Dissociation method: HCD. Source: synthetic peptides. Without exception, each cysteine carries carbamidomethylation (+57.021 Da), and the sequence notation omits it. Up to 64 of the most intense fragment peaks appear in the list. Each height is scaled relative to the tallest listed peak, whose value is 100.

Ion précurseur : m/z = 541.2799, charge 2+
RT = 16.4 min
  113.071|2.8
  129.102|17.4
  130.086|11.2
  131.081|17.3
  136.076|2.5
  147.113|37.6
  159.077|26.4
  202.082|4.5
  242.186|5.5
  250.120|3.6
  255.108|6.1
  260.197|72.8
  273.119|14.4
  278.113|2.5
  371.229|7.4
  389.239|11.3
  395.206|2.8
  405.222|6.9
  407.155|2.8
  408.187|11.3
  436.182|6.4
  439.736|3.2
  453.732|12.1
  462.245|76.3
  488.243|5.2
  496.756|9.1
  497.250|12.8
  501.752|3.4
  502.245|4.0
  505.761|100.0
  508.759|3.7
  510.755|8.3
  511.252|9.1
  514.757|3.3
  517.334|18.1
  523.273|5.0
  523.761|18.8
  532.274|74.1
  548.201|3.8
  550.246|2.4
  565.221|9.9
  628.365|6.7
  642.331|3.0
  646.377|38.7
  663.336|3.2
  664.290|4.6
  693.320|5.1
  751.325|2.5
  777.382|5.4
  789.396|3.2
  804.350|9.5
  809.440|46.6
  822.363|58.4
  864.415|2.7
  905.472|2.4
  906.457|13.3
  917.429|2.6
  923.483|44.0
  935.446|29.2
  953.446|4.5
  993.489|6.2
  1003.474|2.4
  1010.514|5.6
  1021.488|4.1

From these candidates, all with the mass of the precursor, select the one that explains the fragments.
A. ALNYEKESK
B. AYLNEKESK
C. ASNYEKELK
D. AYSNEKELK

C, i.e. ASNYEKELK.

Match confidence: high
Annotation:
129.102,y1-H2O
130.086,y1-NH3
131.081,a2
136.076,imm(Y)
147.113,y1
159.077,b2
202.082,int. SN
242.186,y2-H2O
250.120,int. NY-CO
255.108,b3-H2O
260.197,y2
273.119,b3
278.113,int. NY
371.229,y3-H2O
389.239,y3
405.222,y6 2+
407.155,int. NYE
408.187,a4
436.182,b4
453.732,y7-NH3 2+
462.245,y7 2+
496.756,y8-H2O 2+
497.250,y8-NH3 2+
505.761,y8 2+
517.334,y4
532.274,parent-H2O 2+
548.201,b5-NH3
565.221,b5
628.365,y5-H2O
646.377,y5
693.320,b6
804.350,b7-H2O
809.440,y6
822.363,b7
905.472,y7-H2O
906.457,y7-NH3
917.429,b8-H2O
923.483,y7
935.446,b8
993.489,y8-NH3
1010.514,y8